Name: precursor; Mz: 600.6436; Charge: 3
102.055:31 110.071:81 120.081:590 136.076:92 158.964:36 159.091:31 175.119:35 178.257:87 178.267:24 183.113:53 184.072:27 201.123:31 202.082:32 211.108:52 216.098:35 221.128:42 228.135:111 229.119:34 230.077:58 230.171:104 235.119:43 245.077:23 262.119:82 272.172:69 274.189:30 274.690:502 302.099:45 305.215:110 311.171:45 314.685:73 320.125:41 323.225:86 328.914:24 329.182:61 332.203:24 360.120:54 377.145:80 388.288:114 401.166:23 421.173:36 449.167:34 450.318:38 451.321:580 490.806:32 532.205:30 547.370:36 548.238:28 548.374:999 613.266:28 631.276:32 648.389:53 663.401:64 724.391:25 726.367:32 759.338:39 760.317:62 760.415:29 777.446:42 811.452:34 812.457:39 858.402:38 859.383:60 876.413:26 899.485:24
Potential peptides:
- LNTFGDEVFNDPK[TMTpro], 99%
PTMs: a TMTpro tag on K13
Elemental formula: C75[13C]7H123N17[15N]2O26
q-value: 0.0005
From protein: Laminin subunit gamma-1 (Lamc1, F8VQJ3)
Residues: 254-266
Neutral mass: 1798.909 Da
Order not shown by the fragments: L1-N2, F4-V8
Fragment annotation: 102.06 immonium E | 120.08 immonium F | 201.12 EV-CO internal | 202.08 ND-CO internal | 211.11 b2-NH3 | 216.10 NT internal | 228.14 b2 | 229.12 EV internal | 230.08 ND internal | 245.08 DE internal | 262.12 FN internal | 274.69 y2++ | 302.10 GDE internal | 305.22 cleaved tag | 311.17 b3-H2O | 320.13 FGD internal | 329.18 b3 | 332.20 y3++ | 377.15 FND internal | 401.17 GDEV internal | 421.17 TFGD internal | 449.17 FGDE internal | 451.32 y1 | 548.37 y2 | 631.28 b6-NH3 | 663.40 y3 | 759.34 b7-H2O | 760.32 b7-NH3 | 760.42 y4-NH3 | 777.45 y4 | 858.40 b8-H2O | 859.38 b8-NH3 | 876.41 b8

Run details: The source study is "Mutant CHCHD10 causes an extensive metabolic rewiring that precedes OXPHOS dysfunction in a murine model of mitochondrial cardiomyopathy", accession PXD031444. organism=Mus musculus. The sample: material: heart. Digestion of the proteins employed trypsin. Instrument used: Orbitrap Fusion Lumos. Fragmentation used: HCD.